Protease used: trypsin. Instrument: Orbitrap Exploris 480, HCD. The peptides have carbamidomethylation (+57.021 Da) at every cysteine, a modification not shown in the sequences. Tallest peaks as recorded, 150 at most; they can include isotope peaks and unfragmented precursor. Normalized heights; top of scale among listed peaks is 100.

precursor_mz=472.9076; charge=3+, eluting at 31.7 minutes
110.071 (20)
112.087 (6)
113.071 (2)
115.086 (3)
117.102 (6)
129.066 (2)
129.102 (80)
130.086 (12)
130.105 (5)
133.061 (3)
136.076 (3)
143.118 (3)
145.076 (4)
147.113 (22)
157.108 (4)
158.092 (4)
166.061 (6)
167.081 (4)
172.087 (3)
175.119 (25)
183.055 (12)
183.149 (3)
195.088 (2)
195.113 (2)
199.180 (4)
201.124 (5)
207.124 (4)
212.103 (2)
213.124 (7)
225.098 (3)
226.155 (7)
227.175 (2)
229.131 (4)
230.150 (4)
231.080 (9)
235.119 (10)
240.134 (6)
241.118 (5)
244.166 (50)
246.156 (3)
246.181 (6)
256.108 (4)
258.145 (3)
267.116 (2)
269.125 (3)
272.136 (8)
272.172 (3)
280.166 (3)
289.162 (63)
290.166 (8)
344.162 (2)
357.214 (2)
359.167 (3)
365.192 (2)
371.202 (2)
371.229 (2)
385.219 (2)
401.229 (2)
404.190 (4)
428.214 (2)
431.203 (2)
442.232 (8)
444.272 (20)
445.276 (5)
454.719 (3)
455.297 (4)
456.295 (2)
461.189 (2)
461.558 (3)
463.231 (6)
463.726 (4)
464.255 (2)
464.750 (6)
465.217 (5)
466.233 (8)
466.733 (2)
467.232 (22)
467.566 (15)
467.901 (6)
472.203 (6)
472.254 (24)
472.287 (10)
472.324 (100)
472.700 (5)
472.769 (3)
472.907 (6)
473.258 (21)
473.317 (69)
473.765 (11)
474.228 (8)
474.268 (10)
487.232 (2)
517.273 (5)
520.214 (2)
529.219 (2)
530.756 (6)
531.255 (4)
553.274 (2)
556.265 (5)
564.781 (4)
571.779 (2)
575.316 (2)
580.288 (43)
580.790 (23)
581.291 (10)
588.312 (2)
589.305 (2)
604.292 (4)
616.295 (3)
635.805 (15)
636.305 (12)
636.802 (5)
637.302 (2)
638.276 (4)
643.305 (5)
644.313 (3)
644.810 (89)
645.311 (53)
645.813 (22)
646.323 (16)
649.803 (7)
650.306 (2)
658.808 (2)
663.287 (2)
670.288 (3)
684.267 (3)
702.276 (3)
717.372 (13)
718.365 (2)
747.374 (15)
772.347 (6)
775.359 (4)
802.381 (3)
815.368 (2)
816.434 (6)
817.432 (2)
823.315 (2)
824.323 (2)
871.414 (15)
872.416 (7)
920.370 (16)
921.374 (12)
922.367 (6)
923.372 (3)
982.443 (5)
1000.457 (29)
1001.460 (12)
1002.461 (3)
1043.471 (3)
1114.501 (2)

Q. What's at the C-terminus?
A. Arginine (R)

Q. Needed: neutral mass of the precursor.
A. The m/z less the proton mass (1.00728), all multiplied by 3, is 1415.701 Da.

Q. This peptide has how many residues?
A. It contains 11 residues.

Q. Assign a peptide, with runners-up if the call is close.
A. KEVEREELN(+0.98)NR (prob. 99%)

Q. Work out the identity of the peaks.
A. 112.087 Imm-R-NH3, 157.108 y1-H2O, 158.092 y1-NH3, 175.119 y1, 230.150 a2, 235.119 b4-NH3++, 240.134 b2-H2O, 241.118 b2-NH3, 258.145 b2, 272.136 y2-NH3, 289.162 y2, 290.166 y2 M+1, 357.214 b3, 385.219 int(VER), 404.190 y3, 466.233 y7++, 466.733 y7++ M+1, 467.232 prec-NH3+++, 467.566 prec-NH3+++ M+1, 467.901 prec-NH3+++ M+2, 472.203 int(ELN(+0.98)N), 472.907 prec+++, 517.273 y4, 530.756 y8++, 531.255 y8++ M+1, 556.265 b9-NH3++, 564.781 b9++, 571.779 y9-NH3++, 580.288 y9++, 580.790 y9++ M+1, 581.291 y9++ M+2, 635.805 y10-H2O++, 636.305 y10-H2O++ M+1, 636.802 y10-H2O++ M+2, 637.302 y10-H2O++ M+3, 644.810 y10++, 645.311 y10++ M+1, 645.813 y10++ M+2, 646.323 y5, 775.359 y6, 1043.471 y8-NH3

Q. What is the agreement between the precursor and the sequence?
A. Calculation gives m/z 472.9074, hence an error of +0.4 ppm.

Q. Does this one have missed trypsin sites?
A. Cleavage did not occur after K1 and R5; the total is 2.

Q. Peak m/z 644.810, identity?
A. m/z 644.810, ion y10++, the last 10 residues (EVEREELNNR), charge 2+.